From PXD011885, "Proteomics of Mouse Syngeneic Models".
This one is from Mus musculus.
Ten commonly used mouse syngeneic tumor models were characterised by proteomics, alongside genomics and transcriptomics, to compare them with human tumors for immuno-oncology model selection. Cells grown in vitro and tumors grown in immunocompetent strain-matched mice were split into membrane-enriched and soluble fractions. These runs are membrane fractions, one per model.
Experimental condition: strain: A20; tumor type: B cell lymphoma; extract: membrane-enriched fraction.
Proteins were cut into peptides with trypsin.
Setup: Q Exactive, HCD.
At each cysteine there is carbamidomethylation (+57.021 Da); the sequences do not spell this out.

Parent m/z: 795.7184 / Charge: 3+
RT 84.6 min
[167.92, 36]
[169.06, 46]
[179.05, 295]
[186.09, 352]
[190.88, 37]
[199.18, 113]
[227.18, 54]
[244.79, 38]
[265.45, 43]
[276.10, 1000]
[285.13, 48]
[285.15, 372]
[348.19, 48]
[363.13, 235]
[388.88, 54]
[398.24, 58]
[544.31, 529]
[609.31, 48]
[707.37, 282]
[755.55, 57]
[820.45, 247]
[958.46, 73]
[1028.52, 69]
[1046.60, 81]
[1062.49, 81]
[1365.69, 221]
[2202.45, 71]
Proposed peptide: GQVLSTINTNQMNNSHAVISPC
Assignment confidence: good
Modifications: only the fixed ones; Molecular formula: C97H161N31O35S2; Calculated monoisotopic mass: 2384.1213 Da; Explained intensity: 51%; From protein: Transducin beta-like protein 2 (Tbl2, Q9R099); Position in protein: 215-236; Neutral mass: 2384.133 Da; Specificity: one end was not made by the enzyme
Matched peaks: y2 (276.10), b3 (285.15), b2 (186.09), y1 (179.05), y3 (363.13), b4 (398.24), b2-NH3 (169.06)